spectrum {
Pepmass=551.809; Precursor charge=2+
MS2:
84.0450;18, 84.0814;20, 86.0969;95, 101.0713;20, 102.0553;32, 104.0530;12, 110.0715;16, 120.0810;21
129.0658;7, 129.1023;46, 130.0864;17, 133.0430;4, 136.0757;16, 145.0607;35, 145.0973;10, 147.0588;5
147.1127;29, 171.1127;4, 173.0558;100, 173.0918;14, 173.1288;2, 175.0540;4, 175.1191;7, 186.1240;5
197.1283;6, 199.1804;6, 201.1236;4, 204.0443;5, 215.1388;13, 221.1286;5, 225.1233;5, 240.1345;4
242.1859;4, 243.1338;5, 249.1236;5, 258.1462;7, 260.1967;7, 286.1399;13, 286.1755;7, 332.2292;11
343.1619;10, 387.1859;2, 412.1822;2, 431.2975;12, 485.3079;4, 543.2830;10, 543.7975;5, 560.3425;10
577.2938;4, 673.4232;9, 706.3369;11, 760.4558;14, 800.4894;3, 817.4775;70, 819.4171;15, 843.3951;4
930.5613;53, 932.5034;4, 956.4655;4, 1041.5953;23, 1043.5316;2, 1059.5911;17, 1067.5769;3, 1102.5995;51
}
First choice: (carb)-ELGSLEVGKK
Probability: 0.90
Modifications: carbamylation on the N-terminus; Explained intensity: 66%; Cleavages seen: 8 of 9; Order not shown by the fragments: G8-K9
Fragment annotation: 84.05 imm E-18 | 84.08 imm K-17 | 86.10 imm L/I | 102.06 imm E | 129.10 y1-18 | 130.09 y1-17 | 145.06 a1 | 147.11 y1 | 171.11 int(LG) | 173.06 b1 | 173.13 int(SL-28) | 186.12 int(GK) | 201.12 int(SL) | 215.14 int(LE-28) | 225.12 int(LE-18) | 243.13 int(LE) | 258.15 a2 | 286.14 b2 | 332.23 y3 | 343.16 b3 | 387.19 int(GSLE) | 412.18 b4-18 | 431.30 y4 | 543.28 b5 | 560.34 y5 | 673.42 y6 | 760.46 y7 | 817.48 y8 | 930.56 y9

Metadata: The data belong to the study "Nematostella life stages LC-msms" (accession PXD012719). This sample is of Nematostella vectensis origin. The protein sample was treated with trypsin for digestion. The peptides were measured on Q Exactive. The software merged each recognised isotope cluster into one peak at charge 1.